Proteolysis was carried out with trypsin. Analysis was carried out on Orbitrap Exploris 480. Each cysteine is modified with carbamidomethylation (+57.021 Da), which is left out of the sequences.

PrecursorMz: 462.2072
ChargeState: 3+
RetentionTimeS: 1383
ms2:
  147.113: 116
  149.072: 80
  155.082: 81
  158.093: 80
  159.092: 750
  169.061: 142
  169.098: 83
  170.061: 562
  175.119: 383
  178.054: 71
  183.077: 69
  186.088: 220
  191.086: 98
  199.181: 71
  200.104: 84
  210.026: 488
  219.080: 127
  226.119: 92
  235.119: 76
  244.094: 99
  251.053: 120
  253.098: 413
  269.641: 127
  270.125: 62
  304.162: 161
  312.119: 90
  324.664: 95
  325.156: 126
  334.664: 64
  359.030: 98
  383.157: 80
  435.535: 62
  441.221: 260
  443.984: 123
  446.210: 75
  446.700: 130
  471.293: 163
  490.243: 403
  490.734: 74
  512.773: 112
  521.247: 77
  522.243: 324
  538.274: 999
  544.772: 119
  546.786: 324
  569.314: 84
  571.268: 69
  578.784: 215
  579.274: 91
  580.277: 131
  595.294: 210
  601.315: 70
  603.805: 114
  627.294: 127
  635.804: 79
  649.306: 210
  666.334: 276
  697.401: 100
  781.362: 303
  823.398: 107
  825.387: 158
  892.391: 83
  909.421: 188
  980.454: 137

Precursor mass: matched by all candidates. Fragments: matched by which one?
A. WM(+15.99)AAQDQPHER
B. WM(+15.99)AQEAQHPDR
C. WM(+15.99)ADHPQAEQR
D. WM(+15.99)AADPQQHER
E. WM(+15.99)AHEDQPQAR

Option A: WM(+15.99)AAQDQPHER. The number of matched b and y ions is 10 for A, 3 for B, 3 for C, 6 for D and 3 for E.

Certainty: good, 90%
Competing matches: W(+15.99)MAAQDQPHER [speculative, 5%]
Assigned peaks, taking the likeliest candidate:
* 158.09 = y1-NH3
* 159.09 = W immonium
* 175.12 = y1
* 191.09 = int(M(+15.99)A-CO)
* 200.10 = int(AQ)
* 219.08 = int(M(+15.99)A)
* 226.12 = int(QP)
* 235.12 = int(PH)
* 244.09 = int(QD)
* 269.64 = y4^2+
* 270.13 = b2-CH4SO
* 304.16 = y2
* 324.66 = y5-H2O^2+
* 325.16 = y5-NH3^2+
* 441.22 = y3
* 446.21 = y7-H2O^2+
* 446.70 = y7-NH3^2+
* 490.73 = y8^2+
* 521.25 = y4-NH3
* 538.27 = y4
* 649.31 = y5-NH3
* 666.33 = y5
* 781.36 = y6
* 892.39 = y7-NH3
* 909.42 = y7
* 980.45 = y8